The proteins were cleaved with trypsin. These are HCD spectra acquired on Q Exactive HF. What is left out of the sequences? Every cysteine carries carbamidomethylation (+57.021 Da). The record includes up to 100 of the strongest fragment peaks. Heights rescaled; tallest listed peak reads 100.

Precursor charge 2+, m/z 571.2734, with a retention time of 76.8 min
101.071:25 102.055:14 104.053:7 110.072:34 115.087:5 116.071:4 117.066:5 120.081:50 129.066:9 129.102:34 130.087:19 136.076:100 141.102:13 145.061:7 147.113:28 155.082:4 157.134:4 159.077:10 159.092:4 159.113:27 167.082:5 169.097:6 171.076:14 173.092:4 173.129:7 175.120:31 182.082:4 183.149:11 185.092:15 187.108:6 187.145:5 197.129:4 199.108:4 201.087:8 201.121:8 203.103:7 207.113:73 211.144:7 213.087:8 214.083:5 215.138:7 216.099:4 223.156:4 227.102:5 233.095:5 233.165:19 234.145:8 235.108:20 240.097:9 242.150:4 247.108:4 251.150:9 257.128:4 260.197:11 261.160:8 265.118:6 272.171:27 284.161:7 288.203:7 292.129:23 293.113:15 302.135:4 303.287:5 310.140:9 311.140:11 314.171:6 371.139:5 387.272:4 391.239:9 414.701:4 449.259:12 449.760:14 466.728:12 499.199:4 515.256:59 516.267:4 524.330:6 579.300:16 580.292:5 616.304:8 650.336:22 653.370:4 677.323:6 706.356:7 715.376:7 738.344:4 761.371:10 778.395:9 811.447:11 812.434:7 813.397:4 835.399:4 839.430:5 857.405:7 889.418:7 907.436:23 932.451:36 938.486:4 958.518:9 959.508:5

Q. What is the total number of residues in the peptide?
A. It contains 10 residues.

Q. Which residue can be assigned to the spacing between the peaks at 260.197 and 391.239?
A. The spacing of 131.042 matches methionine (M), whose residue mass is 131.040.

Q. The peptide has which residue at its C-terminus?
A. The residue is lysine (K).

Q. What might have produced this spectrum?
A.
- AYEQAGMMLK, very high

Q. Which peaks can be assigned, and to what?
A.
101.07  imm(Q)
102.06  imm(E)
104.05  imm(M)
129.10  y_1-H2O
130.09  y_1-NH3
136.08  imm(Y)
147.11  y_1
207.11  a_2
235.11  b_2
260.20  y_2
391.24  y_3
579.30  y_5
650.34  y_6
761.37  y_7-NH3
778.40  y_7
889.42  y_8-H2O
907.44  y_8

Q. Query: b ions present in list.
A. b2.

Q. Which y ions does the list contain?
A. y1, y2, y3, y5, y6, y7 and y8.

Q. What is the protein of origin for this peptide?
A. Gamma-soluble NSF attachment protein (NAPG, Q99747), residues 77 to 86.